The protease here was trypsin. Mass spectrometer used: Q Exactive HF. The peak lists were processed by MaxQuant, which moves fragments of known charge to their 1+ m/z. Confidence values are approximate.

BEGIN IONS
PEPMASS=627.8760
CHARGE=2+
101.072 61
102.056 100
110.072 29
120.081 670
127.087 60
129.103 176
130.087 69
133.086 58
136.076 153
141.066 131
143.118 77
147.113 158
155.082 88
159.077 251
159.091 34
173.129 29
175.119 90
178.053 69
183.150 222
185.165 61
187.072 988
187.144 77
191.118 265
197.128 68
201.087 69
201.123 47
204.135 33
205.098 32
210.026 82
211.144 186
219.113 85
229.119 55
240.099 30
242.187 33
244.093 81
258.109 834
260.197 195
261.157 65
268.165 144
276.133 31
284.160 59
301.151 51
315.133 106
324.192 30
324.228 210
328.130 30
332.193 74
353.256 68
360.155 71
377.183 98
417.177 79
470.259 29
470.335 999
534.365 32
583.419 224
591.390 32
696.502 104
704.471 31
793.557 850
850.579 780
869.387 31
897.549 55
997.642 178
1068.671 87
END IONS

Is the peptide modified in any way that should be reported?
None to report.

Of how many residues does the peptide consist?
12 residues long.

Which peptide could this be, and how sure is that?
GEAFGPILPILK (very high)

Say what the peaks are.
y4 at 470.335, b2 at 187.072, y7 at 793.557, b3 at 258.109, y8 at 850.579, immonium F at 120.081, int. AF-CO at 191.118, a2 at 159.077, y5 at 583.419, int. PI-CO at 183.150, int. PIL at 324.228, y2 at 260.197, int. PI at 211.144, y9 at 997.642, y1-H2O at 129.103, y1 at 147.113, int. GPI at 268.165, y6 at 696.502, immonium E at 102.056, int. GP at 155.082, y10 at 1068.671, int. AF at 219.113, int. EA at 201.087, y1-NH3 at 130.087, int. GP-CO at 127.087, y2-H2O at 242.187, int. PILPI at 534.365, int. FG at 205.098, int. AFG at 276.133, b3-H2O at 240.099